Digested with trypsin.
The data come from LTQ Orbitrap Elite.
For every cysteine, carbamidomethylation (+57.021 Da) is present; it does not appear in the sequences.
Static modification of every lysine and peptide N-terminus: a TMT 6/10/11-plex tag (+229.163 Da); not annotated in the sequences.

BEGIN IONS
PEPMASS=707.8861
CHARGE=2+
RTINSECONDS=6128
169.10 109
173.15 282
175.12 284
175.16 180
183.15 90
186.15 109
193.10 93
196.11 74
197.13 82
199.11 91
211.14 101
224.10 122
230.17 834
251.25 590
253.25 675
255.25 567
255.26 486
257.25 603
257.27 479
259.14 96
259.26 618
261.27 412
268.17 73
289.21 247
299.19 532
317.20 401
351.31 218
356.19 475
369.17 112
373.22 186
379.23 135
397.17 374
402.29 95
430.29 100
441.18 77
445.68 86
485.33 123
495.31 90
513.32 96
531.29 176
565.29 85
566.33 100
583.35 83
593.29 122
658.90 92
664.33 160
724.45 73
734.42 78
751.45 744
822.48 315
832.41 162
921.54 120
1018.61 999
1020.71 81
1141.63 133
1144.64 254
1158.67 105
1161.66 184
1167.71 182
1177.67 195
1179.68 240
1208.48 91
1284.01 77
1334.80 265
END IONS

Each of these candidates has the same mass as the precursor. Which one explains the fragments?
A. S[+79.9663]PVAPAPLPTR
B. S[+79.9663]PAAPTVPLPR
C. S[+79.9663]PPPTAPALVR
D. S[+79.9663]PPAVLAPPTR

A: S[+79.9663]PVAPAPLPTR.

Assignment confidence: very high
What each peak is:
y1	175.12
intact tag	230.17
y2-NH3	259.14
internal PVA	268.17
y3-NH3	356.19
a1	369.17
y3	373.22
internal PAPL	379.23
b1	397.17
b3-H3PO4	495.31
a3	565.29
y5-NH3	566.33
y5	583.35
b3	593.29
precursor-H3PO4++	658.90
b4	664.33
y7-NH3	734.42
y7	751.45
y8	822.48
b6	832.41
y9	921.54
y10	1018.61